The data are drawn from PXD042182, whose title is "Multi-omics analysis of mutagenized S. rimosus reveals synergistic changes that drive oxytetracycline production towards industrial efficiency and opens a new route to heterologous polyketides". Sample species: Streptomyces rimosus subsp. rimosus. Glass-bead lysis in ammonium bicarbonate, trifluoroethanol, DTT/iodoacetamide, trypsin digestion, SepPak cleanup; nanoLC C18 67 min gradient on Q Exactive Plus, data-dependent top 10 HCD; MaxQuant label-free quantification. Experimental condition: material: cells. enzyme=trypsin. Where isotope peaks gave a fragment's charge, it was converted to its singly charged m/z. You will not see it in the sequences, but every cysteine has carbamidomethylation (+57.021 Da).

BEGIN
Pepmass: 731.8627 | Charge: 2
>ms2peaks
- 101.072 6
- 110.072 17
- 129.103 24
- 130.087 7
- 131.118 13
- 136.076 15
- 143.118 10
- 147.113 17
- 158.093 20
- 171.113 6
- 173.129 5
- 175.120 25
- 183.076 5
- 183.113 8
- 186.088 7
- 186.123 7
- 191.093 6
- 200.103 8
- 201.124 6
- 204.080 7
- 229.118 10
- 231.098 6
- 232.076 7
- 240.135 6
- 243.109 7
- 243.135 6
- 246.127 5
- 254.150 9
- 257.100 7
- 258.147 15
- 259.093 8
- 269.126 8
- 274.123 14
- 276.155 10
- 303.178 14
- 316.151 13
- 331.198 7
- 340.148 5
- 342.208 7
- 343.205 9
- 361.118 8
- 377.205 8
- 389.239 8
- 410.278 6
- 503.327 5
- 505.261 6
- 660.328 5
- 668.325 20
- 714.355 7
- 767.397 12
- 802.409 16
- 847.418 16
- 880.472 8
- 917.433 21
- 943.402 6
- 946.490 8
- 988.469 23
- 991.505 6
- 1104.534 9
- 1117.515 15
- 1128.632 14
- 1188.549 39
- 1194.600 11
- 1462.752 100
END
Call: [Delta:H(2)C(2)]-NQGEQLVYQTEK 90%
Calculated mass: 1461.7100 Da; Precursor error: +0.6 ppm; Explained intensity: 23%; Backbone bonds with an ion: 8 of 11; From protein: Chaperone protein DnaK (dnaK1, A0ABY3Z805); Neutral mass: 1461.711 Da; Order not fixed by the main ion series: N1-Q2, G3-Q5
Fragment ions: [(129.10, "y1-H2O+"), (668.33, "y5+"), (147.11, "y1+"), (258.15, "y2-H2O+"), (136.08, "imm(Y)"), (767.40, "y6+"), (1194.60, "y10+"), (276.16, "y2+"), (269.13, "b2+"), (880.47, "y7+"), (377.21, "y3+"), (130.09, "y1-NH3+"), (991.51, "y8-NH3+"), (505.26, "y4+"), (101.07, "imm(Q)")]